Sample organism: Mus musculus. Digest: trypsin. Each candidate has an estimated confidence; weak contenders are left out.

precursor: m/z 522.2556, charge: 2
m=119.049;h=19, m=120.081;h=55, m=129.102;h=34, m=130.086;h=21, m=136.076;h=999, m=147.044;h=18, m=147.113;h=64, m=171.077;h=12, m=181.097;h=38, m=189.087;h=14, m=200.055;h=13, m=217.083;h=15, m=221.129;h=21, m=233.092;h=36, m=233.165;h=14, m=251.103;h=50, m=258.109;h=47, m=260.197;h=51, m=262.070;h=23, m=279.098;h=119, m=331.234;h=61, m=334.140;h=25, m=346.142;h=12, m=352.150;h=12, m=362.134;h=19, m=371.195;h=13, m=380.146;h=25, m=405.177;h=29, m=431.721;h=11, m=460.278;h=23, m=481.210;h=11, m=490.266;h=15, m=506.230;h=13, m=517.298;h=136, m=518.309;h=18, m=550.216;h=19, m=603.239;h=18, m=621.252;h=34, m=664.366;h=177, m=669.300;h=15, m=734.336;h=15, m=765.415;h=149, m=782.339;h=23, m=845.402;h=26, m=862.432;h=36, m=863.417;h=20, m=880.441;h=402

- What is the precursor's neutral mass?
  Result 1042.497 Da; calc: (m/z − 1.00728) × 2.

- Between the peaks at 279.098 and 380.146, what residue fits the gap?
  Peak-to-peak difference 101.048; matches threonine (T), residue mass 101.048.

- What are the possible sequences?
  YN(+0.98)TFGEALK
Assignment confidence: very strong, 99%
Other candidates: -

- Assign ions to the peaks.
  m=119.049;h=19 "?", m=120.081;h=55 "imm F", m=129.102;h=34 "y1-H2O", m=130.086;h=21 "y1-NH3", m=136.076;h=999 "imm Y", m=147.044;h=18 "?", m=147.113;h=64 "y1", m=171.077;h=12 "?", m=181.097;h=38 "?", m=189.087;h=14 "N(+0.98)T-CO internal", m=200.055;h=13 "?", m=217.083;h=15 "N(+0.98)T internal", m=221.129;h=21 "?", m=233.092;h=36 "?", m=233.165;h=14 "?", m=251.103;h=50 "a2", m=258.109;h=47 "GEA internal", m=260.197;h=51 "y2", m=262.070;h=23 "b2-NH3", m=279.098;h=119 "b2", m=331.234;h=61 "y3", m=334.140;h=25 "FGE internal", m=346.142;h=12 "?", m=352.150;h=12 "a3", m=362.134;h=19 "b3-H2O", m=371.195;h=13 "GEAL internal", m=380.146;h=25 "b3", m=405.177;h=29 "FGEA internal", m=431.721;h=11 "y8-H2O(2+)", m=460.278;h=23 "y4", m=481.210;h=11 "?", m=490.266;h=15 "?", m=506.230;h=13 "?", m=517.298;h=136 "y5", m=518.309;h=18 "?", m=550.216;h=19 "?", m=603.239;h=18 "?", m=621.252;h=34 "?", m=664.366;h=177 "y6", m=669.300;h=15 "?", m=734.336;h=15 "?", m=765.415;h=149 "y7", m=782.339;h=23 "?", m=845.402;h=26 "?", m=862.432;h=36 "y8-H2O", m=863.417;h=20 "y8-NH3", m=880.441;h=402 "y8"

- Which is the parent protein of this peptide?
  Carbonic anhydrase 3 (Ca3, P16015), residues 127 to 135.

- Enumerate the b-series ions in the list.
  b2 and b3.